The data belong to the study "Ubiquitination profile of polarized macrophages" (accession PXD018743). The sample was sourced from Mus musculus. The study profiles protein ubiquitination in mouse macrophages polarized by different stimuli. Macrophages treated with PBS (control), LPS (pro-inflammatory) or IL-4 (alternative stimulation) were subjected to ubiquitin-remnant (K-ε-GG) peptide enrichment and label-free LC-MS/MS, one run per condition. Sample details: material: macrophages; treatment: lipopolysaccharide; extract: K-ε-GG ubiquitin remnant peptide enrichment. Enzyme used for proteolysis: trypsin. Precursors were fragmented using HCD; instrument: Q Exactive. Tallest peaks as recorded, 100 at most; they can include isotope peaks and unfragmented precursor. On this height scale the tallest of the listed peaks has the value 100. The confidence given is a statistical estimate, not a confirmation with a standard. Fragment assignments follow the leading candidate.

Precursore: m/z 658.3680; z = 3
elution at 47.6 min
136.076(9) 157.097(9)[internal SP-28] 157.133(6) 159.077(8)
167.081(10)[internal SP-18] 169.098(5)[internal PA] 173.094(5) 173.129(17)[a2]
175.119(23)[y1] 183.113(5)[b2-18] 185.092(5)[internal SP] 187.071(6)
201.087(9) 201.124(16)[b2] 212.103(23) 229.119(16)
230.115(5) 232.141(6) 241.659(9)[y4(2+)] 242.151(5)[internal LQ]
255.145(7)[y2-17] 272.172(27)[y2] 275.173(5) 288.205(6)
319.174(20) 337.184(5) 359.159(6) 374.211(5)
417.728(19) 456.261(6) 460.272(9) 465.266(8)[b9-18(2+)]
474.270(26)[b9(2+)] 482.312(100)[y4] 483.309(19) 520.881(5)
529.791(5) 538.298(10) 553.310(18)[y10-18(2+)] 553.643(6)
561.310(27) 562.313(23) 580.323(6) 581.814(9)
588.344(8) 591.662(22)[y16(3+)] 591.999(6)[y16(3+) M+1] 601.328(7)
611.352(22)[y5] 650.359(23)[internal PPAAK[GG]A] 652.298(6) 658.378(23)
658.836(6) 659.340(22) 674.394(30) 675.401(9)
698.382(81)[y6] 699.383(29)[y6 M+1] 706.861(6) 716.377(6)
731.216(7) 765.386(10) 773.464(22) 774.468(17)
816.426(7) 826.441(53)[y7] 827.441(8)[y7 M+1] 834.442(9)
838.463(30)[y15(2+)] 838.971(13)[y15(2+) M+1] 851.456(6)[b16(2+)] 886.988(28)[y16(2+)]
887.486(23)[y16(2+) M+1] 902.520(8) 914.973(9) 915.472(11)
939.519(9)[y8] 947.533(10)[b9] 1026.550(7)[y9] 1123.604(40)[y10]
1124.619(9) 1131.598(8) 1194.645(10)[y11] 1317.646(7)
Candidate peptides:
- LSPPAAK[GG]APSLQSEPLPR - 99%
Chemical formula: C87H145N25O27
Theoretical neutral mass: 1972.0742 Da
Precursor mass error: +4.0 ppm
Share of listed intensity explained: 57%
Source protein: Rab3 GTPase-activating protein non-catalytic subunit (Rab3gap2, Q8BMG7)
Residues: 905-922
Organism: Mus musculus
Neutral mass: 1972.082 Da